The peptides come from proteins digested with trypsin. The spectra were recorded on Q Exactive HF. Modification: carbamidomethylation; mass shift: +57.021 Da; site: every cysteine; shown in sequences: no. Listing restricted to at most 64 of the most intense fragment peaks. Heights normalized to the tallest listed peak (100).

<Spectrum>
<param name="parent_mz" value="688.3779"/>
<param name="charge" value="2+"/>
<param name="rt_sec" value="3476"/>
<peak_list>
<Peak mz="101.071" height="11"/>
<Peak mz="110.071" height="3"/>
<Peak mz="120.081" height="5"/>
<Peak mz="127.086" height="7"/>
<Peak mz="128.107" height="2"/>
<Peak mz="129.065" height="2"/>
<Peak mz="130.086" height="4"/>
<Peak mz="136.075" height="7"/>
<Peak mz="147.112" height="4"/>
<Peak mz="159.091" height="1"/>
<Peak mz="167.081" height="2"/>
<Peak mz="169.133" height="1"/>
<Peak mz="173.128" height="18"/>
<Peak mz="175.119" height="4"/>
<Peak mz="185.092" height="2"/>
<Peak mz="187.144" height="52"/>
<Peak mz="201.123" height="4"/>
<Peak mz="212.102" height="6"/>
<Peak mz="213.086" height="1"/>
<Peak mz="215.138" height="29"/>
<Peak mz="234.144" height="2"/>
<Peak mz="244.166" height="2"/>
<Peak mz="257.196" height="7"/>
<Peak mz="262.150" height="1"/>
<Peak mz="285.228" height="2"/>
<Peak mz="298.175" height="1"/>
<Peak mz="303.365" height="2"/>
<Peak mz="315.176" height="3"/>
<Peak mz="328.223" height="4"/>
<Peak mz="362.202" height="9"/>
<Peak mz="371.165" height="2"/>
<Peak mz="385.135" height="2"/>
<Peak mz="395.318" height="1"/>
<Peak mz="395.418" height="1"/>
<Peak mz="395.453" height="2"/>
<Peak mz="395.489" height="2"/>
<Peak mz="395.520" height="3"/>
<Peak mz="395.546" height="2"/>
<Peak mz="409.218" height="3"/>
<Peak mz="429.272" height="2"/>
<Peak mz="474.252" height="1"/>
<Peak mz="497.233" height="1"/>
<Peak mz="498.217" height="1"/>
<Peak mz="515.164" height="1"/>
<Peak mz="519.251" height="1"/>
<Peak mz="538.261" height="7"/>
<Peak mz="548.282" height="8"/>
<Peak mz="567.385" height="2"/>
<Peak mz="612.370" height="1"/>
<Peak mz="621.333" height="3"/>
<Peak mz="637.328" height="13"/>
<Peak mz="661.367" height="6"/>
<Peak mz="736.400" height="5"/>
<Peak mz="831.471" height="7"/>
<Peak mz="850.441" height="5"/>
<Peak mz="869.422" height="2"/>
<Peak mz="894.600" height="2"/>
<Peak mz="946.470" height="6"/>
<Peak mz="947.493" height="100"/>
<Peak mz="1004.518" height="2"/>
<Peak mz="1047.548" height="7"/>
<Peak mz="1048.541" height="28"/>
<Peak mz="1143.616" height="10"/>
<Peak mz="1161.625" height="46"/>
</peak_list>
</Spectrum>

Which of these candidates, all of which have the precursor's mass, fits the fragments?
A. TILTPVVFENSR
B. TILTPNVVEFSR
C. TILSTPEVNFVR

B, TILTPNVVEFSR.

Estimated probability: 0.90
Explained peaks: 947.49 is y8, 187.14 is a2, 1161.63 is y10, 215.14 is b2, 1048.54 is y9, 637.33 is y5, 1143.62 is y10-H2O, 538.26 is y4, 212.10 is internal-PN, 736.40 is y6, 120.08 is imm. F, 850.44 is y7, 328.22 is b3, 175.12 is y1, 409.22 is y3, 429.27 is b4, 262.15 is y2, 474.25 is y8 2+
Probable co-eluting peptide: SIQTDGLLWGASK, 2+, precursor 688.36. Ions: 147.11 is y1, 201.12 is b2, 234.14 is y2, 362.20 is y4, 548.28 is y5, 661.37 is y6, 831.47 is y8, 1047.55 is y10